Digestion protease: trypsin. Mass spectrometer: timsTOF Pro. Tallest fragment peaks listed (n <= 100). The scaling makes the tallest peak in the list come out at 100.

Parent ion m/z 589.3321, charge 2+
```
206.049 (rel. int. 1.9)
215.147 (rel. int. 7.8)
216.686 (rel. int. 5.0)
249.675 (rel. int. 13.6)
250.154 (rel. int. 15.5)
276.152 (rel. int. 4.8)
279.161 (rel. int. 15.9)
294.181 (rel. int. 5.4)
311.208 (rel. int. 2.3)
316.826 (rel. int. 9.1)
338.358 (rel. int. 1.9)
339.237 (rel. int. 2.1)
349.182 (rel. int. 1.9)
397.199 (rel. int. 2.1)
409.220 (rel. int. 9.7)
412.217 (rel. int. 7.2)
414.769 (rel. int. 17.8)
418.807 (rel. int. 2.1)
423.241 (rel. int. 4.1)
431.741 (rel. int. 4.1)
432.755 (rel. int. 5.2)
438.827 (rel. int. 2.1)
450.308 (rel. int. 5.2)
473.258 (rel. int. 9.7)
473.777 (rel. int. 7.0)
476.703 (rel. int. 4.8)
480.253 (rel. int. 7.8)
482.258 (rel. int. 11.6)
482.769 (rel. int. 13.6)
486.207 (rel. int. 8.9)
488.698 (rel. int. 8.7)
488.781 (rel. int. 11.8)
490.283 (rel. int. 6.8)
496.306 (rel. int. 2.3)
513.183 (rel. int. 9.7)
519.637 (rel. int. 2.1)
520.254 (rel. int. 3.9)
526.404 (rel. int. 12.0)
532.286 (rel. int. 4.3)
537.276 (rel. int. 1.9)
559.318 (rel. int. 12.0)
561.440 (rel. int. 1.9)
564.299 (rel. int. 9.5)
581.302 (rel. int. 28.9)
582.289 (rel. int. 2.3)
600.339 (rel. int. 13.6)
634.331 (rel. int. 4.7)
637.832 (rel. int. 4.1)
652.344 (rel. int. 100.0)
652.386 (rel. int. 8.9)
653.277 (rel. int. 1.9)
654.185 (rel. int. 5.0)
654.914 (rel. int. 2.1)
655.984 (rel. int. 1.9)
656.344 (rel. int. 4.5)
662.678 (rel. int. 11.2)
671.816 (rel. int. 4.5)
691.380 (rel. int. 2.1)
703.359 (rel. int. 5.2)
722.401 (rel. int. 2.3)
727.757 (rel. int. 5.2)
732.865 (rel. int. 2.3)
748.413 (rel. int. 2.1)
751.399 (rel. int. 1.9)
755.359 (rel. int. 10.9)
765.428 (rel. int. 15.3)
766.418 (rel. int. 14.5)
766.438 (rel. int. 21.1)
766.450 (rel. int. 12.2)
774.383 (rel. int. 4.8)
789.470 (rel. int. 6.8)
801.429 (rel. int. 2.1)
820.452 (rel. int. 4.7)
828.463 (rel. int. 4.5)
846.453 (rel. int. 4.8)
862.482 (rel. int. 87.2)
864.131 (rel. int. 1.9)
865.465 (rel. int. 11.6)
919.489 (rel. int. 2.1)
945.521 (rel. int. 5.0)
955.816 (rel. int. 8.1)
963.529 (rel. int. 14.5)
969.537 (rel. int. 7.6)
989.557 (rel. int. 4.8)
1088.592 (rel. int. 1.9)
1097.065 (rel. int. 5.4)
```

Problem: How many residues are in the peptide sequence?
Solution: The peptide is 11 residues long.

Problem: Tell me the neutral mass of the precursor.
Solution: 1176.650 Da, from (m/z − 1.00728) × 2.

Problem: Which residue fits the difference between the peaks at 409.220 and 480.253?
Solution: Gap of 71.033 observed, consistent with residue mass 71.037 for alanine (A).

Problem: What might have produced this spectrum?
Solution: TLTPIATAYAR, probability 99%

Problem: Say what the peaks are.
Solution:
- y3, 409.220
- y4, 480.253
- y5, 581.302
- y6, 652.344
- y7, 765.428
- y8, 862.482
- y8^2+, 431.741
- y9, 963.529
- y6-H2O, 634.331
- y9-H2O, 945.521
- y9-H2O^2+, 473.258

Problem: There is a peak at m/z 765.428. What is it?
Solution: The annotation at m/z 765.428 is y7, which stands for the last 7 residues (IATAYAR), charge 1+.

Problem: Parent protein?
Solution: 5-aminoimidazole-4-carboxamide ribonucleotide formyltransferase/IMP cyclohydrolase (ATIC, A0AC11CLN4), residues 295 to 305; number of other genes with the same peptide: 1.